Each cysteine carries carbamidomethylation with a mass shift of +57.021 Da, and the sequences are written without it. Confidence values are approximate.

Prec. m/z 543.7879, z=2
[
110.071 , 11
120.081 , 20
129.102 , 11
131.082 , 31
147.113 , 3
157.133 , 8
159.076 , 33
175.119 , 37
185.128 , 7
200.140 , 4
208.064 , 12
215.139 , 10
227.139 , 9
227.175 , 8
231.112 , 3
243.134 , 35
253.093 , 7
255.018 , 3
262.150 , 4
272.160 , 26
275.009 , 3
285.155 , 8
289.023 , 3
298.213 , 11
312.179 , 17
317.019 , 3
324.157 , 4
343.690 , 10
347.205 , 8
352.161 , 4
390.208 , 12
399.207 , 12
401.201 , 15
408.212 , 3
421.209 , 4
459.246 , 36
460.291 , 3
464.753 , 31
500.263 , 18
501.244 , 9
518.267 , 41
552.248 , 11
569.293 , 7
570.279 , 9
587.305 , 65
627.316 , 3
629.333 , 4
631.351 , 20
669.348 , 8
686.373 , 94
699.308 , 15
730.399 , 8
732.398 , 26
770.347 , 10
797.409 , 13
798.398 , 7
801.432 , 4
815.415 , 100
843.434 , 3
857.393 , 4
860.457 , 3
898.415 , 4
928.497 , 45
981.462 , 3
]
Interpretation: SALEVQFHR 99%
Modifications: none
Formula: C48H75N15O14
Calculated mass: 1085.5618 Da
Share of listed intensity explained: 68%
Bond coverage: 7 of 8
Species: Homo sapiens
Precursor neutral mass: 1085.561 Da
Ion assignments: immonium H (110.071); immonium F (120.081); a2 (131.082); internal AL-28 (157.133); b2 (159.076); y1 (175.119); internal AL (185.128); internal LE-28 (215.139); internal LE (243.134); b3 (272.160); y2 (312.179); y5^2+ (343.690); y6-18^2+ (399.207); b4 (401.201); y6^2+ (408.212); y3 (459.246); y7^2+ (464.753); y4-18 (569.293); y4-17 (570.279); y4 (587.305); y5-17 (669.348); y5 (686.373); y6-18 (797.409); y6 (815.415); y7 (928.497)

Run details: The specimen is from Homo sapiens. Fragmented by HCD.